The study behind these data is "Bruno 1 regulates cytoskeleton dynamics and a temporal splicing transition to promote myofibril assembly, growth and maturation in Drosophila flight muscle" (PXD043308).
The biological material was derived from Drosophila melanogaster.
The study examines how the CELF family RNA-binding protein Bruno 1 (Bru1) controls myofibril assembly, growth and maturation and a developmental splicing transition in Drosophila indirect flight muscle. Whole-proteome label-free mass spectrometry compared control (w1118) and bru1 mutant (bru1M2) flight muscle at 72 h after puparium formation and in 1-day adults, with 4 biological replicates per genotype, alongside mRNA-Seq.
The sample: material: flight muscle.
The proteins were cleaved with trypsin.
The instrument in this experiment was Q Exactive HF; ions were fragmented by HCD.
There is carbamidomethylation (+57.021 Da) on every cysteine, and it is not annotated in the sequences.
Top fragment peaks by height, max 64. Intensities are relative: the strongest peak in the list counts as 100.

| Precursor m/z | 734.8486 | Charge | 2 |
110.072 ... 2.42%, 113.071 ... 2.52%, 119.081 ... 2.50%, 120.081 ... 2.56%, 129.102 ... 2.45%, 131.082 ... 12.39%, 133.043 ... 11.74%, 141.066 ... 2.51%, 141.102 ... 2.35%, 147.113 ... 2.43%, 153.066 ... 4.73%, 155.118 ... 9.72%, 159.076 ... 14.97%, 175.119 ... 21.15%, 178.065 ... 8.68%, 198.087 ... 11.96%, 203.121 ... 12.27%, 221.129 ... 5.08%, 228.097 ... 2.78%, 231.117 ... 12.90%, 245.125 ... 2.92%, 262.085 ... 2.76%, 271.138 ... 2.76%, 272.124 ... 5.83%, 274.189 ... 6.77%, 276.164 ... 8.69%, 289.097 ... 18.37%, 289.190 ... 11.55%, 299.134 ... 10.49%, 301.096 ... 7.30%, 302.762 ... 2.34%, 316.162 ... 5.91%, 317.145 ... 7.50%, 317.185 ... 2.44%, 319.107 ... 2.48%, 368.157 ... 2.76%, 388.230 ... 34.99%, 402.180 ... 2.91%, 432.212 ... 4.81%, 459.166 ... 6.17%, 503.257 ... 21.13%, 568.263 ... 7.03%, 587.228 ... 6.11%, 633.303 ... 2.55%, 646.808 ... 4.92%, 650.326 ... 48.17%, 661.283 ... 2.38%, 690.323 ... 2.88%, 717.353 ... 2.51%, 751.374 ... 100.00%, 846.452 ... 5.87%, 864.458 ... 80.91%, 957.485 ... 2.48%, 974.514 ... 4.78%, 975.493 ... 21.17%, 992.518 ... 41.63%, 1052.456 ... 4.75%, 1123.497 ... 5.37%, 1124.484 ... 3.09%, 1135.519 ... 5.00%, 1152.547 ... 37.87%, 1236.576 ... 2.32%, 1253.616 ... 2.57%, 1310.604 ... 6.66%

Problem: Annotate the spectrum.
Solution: 175.119 -> y1 | 274.189 -> y2 | 388.230 -> y3 | 503.257 -> y4 | 650.326 -> y5 | 751.374 -> y6 | 864.458 -> y7 | 992.518 -> y8 | 1152.547 -> y9 | 1310.604 -> y11 | 159.076 -> b2 | 317.145 -> b4 | 633.303 -> y5-17 | 846.452 -> y7-18 | 974.514 -> y8-18 | 975.493 -> y8-17 | 1135.519 -> y9-17 | 568.263 -> y9-17^2 | 1236.576 -> y10-17 | 646.808 -> y11-18^2 | 690.323 -> y12-18^2 | 141.066 -> b2-18 | 198.087 -> b3-18 | 299.134 -> b4-18 | 459.166 -> b5-18 | 587.228 -> b6-18 | 131.082 -> a2 | 262.085 -> internal TC | 289.097 -> internal CQ | 301.096 -> internal GTC-18 | 319.107 -> internal GTC | 402.180 -> internal CQL | 120.081 -> imm. F | 133.043 -> imm. C(cam)

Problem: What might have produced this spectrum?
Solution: ASGTCQLTFDNVR, 99%

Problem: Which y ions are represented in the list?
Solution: y1, y2, y3, y4, y5, y6, y7, y8, y9 and y11.